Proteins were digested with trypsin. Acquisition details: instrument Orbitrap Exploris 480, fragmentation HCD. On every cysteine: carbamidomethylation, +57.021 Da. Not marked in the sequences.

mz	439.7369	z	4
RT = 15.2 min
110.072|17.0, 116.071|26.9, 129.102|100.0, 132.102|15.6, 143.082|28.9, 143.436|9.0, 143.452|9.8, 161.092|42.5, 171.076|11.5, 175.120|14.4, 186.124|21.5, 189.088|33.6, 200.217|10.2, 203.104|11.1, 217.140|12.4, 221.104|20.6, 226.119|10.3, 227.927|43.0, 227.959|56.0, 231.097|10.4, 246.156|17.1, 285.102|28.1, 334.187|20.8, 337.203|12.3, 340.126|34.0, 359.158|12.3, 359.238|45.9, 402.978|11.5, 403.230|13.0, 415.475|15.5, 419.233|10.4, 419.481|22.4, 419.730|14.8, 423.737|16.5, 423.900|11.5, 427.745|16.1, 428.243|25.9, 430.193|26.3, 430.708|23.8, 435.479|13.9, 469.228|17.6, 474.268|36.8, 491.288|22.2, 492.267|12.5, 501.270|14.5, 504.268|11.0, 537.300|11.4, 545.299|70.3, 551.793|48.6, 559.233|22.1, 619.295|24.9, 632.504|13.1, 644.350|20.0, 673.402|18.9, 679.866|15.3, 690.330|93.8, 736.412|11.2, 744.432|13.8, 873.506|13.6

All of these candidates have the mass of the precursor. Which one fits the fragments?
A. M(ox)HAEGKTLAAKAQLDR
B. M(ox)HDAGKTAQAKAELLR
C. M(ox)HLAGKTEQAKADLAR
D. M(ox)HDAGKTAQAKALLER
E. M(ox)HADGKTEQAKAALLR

C. Number of matched b and y ions: 5 for A, 4 for B, 17 for C, 4 for D and 4 for E.

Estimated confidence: 0.99
Matched peaks:
y1 175.12
y2 246.16
y3 359.24
y4 474.27
y5 545.30
y6 673.40
y6 2+ 337.20
y7 744.43
y9 2+ 501.27
y10 2+ 551.79
y12 2+ 644.35
y13 2+ 679.87
y14 2+ 736.41
y14 3+ 491.29
y15 4+ 402.98
b2 285.10
b4 469.23
b14 3+ 504.27
y8-H2O 2+ 427.75
y8-NH3 2+ 428.24
y9-H2O 2+ 492.27
b2-CH4SO 221.10
b3-CH4SO 334.19
b13-H2O 2+ 690.33
precursor-CH4SO 4+ 423.74
precursor-NH3 4+ 435.48
internal GK 186.12
internal TE-CO 203.10
internal TE 231.10
internal TEQ 359.16
internal TEQA 430.19
imm H 110.07
y15 4+ 13C 403.23